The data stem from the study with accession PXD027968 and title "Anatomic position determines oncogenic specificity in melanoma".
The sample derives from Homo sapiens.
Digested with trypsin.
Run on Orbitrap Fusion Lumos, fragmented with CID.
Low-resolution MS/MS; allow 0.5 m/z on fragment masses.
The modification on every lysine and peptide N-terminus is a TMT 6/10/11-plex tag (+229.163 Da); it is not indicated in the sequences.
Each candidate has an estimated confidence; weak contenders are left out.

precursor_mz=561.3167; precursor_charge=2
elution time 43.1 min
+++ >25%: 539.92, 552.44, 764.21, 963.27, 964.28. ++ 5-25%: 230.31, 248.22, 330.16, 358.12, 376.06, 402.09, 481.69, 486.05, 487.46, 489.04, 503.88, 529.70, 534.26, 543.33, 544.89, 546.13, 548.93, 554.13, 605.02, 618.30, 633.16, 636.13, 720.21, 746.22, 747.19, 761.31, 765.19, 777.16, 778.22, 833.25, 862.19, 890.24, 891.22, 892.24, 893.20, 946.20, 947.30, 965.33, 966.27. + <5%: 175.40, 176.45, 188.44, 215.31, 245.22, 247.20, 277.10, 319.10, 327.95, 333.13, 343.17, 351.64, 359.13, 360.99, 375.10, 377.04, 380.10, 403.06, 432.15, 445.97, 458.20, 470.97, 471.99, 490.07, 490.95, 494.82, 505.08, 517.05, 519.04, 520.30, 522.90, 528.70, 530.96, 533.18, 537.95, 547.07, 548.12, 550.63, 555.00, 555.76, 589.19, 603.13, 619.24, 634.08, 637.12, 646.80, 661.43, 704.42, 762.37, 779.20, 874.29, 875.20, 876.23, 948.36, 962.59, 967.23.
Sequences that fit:
* QQFSGIGR [very high]
Modifications: only the fixed ones
Elemental formula: C46[13C]4H81N14[15N]O14
Calculated monoisotopic mass: 1120.6192 Da
Cleavages seen: 7 of 7
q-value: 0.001
From protein: Probable ATP-dependent RNA helicase DDX17 (DDX17, Q92841)
Residues: 677-684
Specificity: one end was not made by the enzyme
Order not shown by the fragments: none
Assigned peaks: y4 at 402.09, y5 at 489.04, y6 at 636.13, y7 at 764.21, b1 at 358.12, b2 at 486.05, b3 at 633.16, b4 at 720.21, b5 at 777.16, b6 at 890.24, b7 at 947.30, y7-H2O at 746.22, a1 at 330.16, precursor-H2O^2 at 552.44, b1+i at 359.13, y5+i at 490.07, b3+i at 634.08, y6+i at 637.12, y7+i at 765.19, b5+i at 778.22, b6+i at 891.22, b7+i at 948.36